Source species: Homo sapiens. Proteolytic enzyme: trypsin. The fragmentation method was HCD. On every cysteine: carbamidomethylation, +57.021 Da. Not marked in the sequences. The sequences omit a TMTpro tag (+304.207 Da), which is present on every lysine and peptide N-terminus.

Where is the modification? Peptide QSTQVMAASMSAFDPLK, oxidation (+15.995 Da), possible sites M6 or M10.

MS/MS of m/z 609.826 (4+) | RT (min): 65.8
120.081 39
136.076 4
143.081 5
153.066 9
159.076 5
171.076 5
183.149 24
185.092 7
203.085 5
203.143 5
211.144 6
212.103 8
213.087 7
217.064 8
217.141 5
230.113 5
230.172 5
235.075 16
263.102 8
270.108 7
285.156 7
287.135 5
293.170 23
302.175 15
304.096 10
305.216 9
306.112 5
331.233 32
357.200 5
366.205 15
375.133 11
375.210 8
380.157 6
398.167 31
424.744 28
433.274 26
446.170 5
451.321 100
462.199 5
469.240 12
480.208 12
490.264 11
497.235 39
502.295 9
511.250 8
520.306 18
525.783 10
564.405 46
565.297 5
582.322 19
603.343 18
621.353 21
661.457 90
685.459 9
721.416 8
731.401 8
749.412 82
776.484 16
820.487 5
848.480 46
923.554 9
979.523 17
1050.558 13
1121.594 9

M10, not M6, is consistent with b6 at 979.523, b7 at 1050.558 and b8 at 1121.594. The modification is located at M10, i.e. QSTQVMAASM(ox)SAFDPLK.

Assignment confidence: 99%
Ions assigned:
| m/z | ion |
|---|---|
| 451.321 | y1 |
| 564.405 | y2 |
| 661.457 | y3 |
| 331.233 | y3^2 |
| 776.484 | y4 |
| 923.554 | y5 |
| 433.274 | b1 |
| 520.306 | b2 |
| 621.353 | b3 |
| 749.412 | b4 |
| 848.480 | b5 |
| 979.523 | b6 |
| 1050.558 | b7 |
| 1121.594 | b8 |
| 502.295 | b2-H2O |
| 603.343 | b3-H2O |
| 731.401 | b4-H2O |
| 721.416 | a4 |
| 820.487 | a5 |
| 143.081 | int. AA |
| 159.076 | int. AS |
| 183.149 | int. PL-CO |
| 185.092 | int. DP-CO |
| 203.085 | int. MA |
| 211.144 | int. PL |
| 212.103 | int. TQ-H2O |
| 213.087 | int. DP |
| 217.064 | int. SM(ox)-H2O |
| 230.113 | int. TQ |
| 235.075 | int. SM(ox) |
| 263.102 | int. FD |
| 306.112 | int. ASM(ox) |
| 120.081 | immonium F |
| 305.216 | tag ion |